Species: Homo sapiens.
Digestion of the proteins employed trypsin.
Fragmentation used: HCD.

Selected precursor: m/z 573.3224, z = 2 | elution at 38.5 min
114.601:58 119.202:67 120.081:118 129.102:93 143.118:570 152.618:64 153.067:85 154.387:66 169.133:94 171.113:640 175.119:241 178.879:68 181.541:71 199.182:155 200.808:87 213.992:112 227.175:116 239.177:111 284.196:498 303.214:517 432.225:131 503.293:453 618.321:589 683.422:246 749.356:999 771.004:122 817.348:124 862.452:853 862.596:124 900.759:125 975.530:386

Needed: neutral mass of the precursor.
1144.630 Da. Working: subtract the proton mass 1.00728 from the m/z, then multiply by 2.

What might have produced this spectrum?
{"AVLLMDAEKR": "99%"}

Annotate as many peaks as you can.
y6 (749.36), y7 (862.45), b2 (171.11), y5 (618.32), a2 (143.12), y2 (303.21), b3 (284.20), y4 (503.29), y8 (975.53), y1 (175.12), int(LL-CO) (199.18), int(LL) (227.18)

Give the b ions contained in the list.
b2 and b3.

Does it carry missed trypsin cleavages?
Missed after K9; count 1.

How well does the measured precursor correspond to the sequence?
Calc. m/z 573.3210, error +2.5 ppm.

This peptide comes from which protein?
E3 ubiquitin-protein ligase NEDD4-like (NEDD4L, Q96PU5), residues 886 to 895.